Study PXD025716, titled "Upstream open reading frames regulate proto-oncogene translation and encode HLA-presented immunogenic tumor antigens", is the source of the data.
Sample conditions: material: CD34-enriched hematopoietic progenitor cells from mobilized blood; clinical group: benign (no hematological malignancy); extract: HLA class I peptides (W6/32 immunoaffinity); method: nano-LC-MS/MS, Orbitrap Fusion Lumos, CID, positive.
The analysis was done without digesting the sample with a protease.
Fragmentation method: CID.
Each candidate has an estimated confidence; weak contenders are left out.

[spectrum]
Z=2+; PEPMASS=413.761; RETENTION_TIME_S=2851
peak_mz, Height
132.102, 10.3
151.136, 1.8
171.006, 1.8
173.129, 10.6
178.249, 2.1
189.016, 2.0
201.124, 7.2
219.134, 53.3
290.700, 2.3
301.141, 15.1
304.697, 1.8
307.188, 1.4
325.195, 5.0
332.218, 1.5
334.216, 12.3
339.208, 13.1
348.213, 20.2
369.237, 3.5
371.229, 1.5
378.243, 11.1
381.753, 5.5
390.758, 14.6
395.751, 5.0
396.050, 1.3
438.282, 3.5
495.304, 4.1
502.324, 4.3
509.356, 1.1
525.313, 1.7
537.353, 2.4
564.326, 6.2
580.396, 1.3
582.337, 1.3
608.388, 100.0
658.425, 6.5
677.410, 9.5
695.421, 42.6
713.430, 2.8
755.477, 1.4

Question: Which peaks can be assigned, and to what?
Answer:
- 132.10: y1 +L
- 219.13: y2 +S
- 332.22: y3 +I
- 502.32: y5 +LG
- 658.43: y6 +R
- 755.48: y7 +P
- 378.24: y7²⁺
- 325.20: b3 +APR
- 438.28: b4 +L
- 495.30: b5 +G
- 608.39: b6 +I
- 304.70: b6²⁺
- 695.42: b7 +S
- 348.21: b7²⁺
- 201.12: y2-H2O
- 371.23: y4-H2O
- 369.24: y7-H2O²⁺
- 307.19: b3-H2O
- 677.41: b7-H2O
- 339.21: b7-H2O²⁺
- 580.40: a6
- 537.35: int PRLGI

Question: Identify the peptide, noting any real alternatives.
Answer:
1) APRLGISL - 99%

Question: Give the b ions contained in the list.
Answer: b3, b4, b5, b6 and b7.

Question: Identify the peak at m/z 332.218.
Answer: For m/z 332.218, the assignment is y3: the last 3 residues (ISL), charge 1+.

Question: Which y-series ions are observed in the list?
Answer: y1, y2, y3, y5, y6 and y7.